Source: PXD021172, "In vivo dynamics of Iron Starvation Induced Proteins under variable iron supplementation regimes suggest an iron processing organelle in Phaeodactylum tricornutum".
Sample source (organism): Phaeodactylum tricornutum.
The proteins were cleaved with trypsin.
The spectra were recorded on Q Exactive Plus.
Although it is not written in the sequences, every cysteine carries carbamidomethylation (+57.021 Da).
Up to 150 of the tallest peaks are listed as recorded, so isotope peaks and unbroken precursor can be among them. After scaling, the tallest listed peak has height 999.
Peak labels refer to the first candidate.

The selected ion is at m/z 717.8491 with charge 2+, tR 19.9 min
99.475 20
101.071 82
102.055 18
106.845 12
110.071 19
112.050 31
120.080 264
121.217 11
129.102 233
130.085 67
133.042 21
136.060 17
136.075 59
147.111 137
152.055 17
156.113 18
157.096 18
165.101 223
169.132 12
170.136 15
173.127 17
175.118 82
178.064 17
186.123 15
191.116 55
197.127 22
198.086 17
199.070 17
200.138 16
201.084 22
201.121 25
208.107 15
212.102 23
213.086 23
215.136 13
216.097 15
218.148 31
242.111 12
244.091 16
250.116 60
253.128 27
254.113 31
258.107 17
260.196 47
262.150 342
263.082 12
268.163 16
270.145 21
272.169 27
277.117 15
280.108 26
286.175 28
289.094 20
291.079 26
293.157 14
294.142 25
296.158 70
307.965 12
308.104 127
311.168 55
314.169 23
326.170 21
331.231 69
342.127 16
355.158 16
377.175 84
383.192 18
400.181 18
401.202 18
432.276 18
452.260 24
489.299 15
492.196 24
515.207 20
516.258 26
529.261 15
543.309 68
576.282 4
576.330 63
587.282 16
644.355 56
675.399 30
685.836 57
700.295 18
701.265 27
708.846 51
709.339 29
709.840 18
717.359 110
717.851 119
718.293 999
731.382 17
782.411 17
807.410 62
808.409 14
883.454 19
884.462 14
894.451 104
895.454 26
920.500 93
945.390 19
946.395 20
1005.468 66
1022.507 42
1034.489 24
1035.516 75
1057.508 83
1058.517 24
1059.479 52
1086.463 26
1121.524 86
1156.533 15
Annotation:
1121.524 → y10
175.118 → y1
296.158 → b3-18
644.355 → y5
708.846 → parent-18^2
286.175 → a3
272.169 → y2
516.258 → y4
452.260 → y4-64
1034.489 → y9
314.169 → b3
201.084 → b2
883.454 → y8-64
383.192 → b4-18
401.202 → b4
782.411 → y7-64
731.382 → y6
884.462 → y8-64 M+1
Candidates, best first: {"[Acetyl]-ASISSTDSKPM[Oxidation]PR": "highly likely"}
Molecular formula: C58H99N17O23S
Mass error: +1.1 ppm
Cleavages seen: 8 of 12
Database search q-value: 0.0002
Protein: Sugar phosphate phosphatase (PTTT1_LOCUS47000, A0A8J9XBU4)
Species: Phaeodactylum tricornutum
Measured neutral mass: 1433.684 Da